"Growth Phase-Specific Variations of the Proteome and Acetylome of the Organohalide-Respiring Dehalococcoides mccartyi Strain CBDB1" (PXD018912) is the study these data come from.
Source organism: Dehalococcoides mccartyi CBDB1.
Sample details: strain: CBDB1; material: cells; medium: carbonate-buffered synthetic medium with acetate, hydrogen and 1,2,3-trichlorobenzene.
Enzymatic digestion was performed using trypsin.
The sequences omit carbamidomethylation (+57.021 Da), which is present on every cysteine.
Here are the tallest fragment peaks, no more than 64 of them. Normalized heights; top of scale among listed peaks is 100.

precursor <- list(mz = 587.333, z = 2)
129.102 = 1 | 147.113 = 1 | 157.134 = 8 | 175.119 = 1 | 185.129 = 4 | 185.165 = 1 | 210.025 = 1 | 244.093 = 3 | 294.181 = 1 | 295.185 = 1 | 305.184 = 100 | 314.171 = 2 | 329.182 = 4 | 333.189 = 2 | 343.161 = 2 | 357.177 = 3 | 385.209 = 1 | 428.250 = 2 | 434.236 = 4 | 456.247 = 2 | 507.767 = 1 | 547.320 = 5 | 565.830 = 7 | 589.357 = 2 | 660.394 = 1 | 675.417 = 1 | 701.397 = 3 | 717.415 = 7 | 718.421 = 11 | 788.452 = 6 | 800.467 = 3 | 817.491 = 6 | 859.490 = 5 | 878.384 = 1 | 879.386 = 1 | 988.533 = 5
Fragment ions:
175.119,y1 +R
333.189,y3 +SA
434.236,y4 +T
547.320,y5 +L
718.421,y6 +K[Carbamyl]
817.491,y7 +V
244.093,b3 +AGD
357.177,b4 +I
456.247,b5 +V
701.397,y6-NH3
800.467,y7-NH3
329.182,a4
428.250,a5
Top hit: AGDIVK[Carbamyl]LTSAR (prob. 90%)
Monoisotopic mass: 1172.6513 Da
Cleavages seen: 7 of 10
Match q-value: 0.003
Taxon: Dehalococcoides mccartyi
Precursor neutral mass: 1172.651 Da
Residues whose order the peaks leave open: A1-D3, S9-A10
Apparently also in the isolation window: ALEAAGATVEIK (2+), giving y1 147.113, b2 185.129, b3 314.171, b4 385.209, y5 589.357, y6 660.394, y7 717.415, y8 788.452, y9 859.490, y10 988.533